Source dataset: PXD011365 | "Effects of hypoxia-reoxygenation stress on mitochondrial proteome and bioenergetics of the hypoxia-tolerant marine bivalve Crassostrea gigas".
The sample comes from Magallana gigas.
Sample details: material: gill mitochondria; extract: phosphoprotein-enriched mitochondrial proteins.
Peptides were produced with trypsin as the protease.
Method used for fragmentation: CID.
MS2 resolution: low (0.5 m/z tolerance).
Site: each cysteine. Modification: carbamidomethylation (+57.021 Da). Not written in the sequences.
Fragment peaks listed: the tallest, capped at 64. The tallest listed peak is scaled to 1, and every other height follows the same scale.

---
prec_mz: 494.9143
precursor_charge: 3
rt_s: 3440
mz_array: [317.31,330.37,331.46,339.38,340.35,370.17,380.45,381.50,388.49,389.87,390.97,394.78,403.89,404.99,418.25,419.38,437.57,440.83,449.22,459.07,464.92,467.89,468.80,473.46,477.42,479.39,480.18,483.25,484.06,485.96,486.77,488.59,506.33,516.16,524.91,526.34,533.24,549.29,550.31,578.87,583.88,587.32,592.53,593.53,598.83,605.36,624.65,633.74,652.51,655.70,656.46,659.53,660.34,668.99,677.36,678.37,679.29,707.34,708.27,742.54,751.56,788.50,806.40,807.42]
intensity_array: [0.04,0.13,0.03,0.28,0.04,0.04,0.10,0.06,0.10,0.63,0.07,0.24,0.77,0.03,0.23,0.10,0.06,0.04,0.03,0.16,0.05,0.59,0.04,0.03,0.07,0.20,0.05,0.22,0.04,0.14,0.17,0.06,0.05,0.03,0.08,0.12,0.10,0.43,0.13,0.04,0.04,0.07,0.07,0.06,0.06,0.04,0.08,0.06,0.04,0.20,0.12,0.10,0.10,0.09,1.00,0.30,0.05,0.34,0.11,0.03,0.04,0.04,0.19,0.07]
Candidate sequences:
#1 GDSKGDFVQMTVAK | 0.99
Modified residues: none
Molecular formula: C63H103N17O22S
Matched intensity: 57%
Bond coverage: 7 of 13
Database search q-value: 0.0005
Residues the ladder does not order: G1-D2, S3-F7, V12-A13
What each peak is: 317.31 y3, 339.38 y6(2+), 370.17 b4-H2O, 394.78 b8-H2O(2+), 403.89 b8(2+), 418.25 y4, 467.89 b9(2+), 533.24 b10(2+), 549.29 y5, 550.31 y5+i, 655.70 y12(2+), 668.99 b13(2+), 677.36 y6, 678.37 y6+i, 707.34 b7, 708.27 b7+i, 806.40 b8, 807.42 b8+i